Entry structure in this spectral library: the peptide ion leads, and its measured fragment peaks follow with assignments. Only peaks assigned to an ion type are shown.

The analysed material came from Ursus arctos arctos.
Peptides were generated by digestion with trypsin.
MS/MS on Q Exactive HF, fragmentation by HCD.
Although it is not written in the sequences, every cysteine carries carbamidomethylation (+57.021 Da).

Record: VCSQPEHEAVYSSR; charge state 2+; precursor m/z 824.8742
175.119 43 y1
216.098 33 internal SQ
227.102 20 internal PE
232.111 67 a2
248.070 21 internal CS
260.107 321 b2
262.152 21 y2
267.109 17 internal EH
329.127 39 b3-18
346.154 66 internal PEH-18
347.139 80 b3
349.184 59 y3
358.118 48 internal CSQ-18
364.164 89 internal PEH
376.128 61 internal CSQ
447.203 17 a4
457.188 42 b4-18
474.731 82 y8^2
475.201 34 b4
512.247 117 y4
564.238 25 internal PEHEA
587.779 219 y10^2
611.315 72 y5
642.802 71 y11-18^2
643.298 113 y11-17^2
663.312 31 internal PEHEAV
682.353 165 y6
686.318 19 y12-18^2
695.325 77 y12^2
766.828 34 y13-17^2
775.339 117 y13^2
810.357 18 a7
811.395 181 y7
816.367 32 p-17^2
838.349 29 b7
948.455 211 y8
967.401 29 b8
1038.428 35 b9
1059.490 16 y9-18
1077.498 78 y9
1137.499 35 b10
1156.540 23 y10-18
1157.524 31 y10-17
1174.550 999 y10
1285.582 33 y11-17
1300.558 16 b11
1302.614 35 y11
1372.624 25 y12-17
1389.641 179 y12
Chance of being right: 99%

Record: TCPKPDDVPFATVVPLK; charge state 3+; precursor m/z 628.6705
130.087 85 y1-17
147.113 178 y1
169.133 36 internal VP-28
173.129 41 internal TV-28
183.149 115 internal PL-28
197.129 39 internal VP
201.123 44 internal TV
211.145 107 internal PL
217.134 398 internal PF-28
226.155 377 internal PK
234.092 82 a2
245.129 229 internal PF
254.150 126 internal ATV-18
260.197 80 y2
262.086 284 b2
272.161 38 internal ATV
316.166 140 internal PFA
328.114 159 internal PDD
339.240 52 y3-18
357.250 999 y3
417.213 80 internal PFAT
427.183 174 internal PDDV
456.210 38 internal KPDD
456.319 185 y4
477.298 39 y9-18^2
486.301 134 y9^2
516.282 131 internal PFATV
553.262 285 internal PKPDD
555.387 77 y5
615.353 134 internal PFATVV
652.331 574 internal PKPDDV
656.436 198 y6
727.473 429 y7
814.342 285 b7
874.541 288 y8
885.413 52 a8
895.404 35 b8-18
913.410 320 b8
971.595 230 y9
1397.771 40 y13
Chance of being right: 99%

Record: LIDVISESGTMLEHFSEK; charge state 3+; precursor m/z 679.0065
147.113 299 y1
173.129 231 internal IS-28
183.113 79 internal IS-18
187.108 394 internal DV-28
189.087 118 internal SE-28
199.181 999 a2
201.124 243 internal IS
215.103 360 internal DV
217.082 147 internal SE
227.176 318 b2
229.118 105 internal ID
285.135 76 internal HF
328.187 165 internal IDV
342.204 434 b3
363.189 182 y3
413.275 116 a4
441.271 91 b4
510.257 179 y4
633.297 134 y11^2
647.315 350 y5
688.811 92 y12-18^2
741.332 233 y13^2
776.359 272 y6
797.873 139 y14^2
889.442 301 y7
1020.477 282 y8
1178.554 280 y10
1247.564 80 y11-18
1265.592 422 y11
1394.628 188 y12
1481.664 430 y13
Chance of being right: 99%